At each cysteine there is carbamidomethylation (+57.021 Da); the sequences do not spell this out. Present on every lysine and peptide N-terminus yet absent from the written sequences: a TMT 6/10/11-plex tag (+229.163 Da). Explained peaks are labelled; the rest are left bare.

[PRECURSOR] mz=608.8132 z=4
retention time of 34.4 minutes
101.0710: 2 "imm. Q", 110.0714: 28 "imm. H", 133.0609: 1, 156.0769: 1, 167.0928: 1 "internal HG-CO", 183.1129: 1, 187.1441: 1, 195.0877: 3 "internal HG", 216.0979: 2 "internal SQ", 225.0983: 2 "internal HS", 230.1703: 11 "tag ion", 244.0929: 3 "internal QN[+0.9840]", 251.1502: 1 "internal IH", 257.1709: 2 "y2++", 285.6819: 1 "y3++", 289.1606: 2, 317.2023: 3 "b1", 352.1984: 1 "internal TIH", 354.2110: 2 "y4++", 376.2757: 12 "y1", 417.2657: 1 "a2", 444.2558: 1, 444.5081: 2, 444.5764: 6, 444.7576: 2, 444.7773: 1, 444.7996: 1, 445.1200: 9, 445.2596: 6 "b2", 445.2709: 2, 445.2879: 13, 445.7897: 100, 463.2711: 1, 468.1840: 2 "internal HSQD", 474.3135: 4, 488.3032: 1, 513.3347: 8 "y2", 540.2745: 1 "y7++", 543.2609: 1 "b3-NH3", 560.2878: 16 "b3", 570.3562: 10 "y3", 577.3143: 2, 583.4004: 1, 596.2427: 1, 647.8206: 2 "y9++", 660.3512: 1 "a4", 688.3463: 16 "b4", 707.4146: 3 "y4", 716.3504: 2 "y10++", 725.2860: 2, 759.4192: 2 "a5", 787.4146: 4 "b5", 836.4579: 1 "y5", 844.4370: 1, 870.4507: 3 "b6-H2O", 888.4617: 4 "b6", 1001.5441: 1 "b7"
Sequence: SQN[+0.9840]QVTIHSQDQEHGHK (prob. 98%)
Calculated monoisotopic mass: 2431.2246 Da | Explained intensity: 50% | Cleavages seen: 14 of 16 | Protein match: Semenogelin-2 (SEMG2, Q02383) | Location: 326-342 | Precursor neutral mass: 2431.224 Da

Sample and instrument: Organism: Homo sapiens. The study sought seminal plasma proteome signatures of infertile men grouped by semen parameters (normozoospermic, asthenozoospermic, oligozoospermic, azoospermic; 4 each). It used TMT 10-plex quantification in two multiplex pools, each with 8 patient samples plus a pooled internal control, and analysed stable-protein pairs. The single deposited run is one multiplexed pool mixing several patient groups. Sample details: material: seminal plasma. Protein cleavage by trypsin. Measured on LTQ Orbitrap Velos (HCD).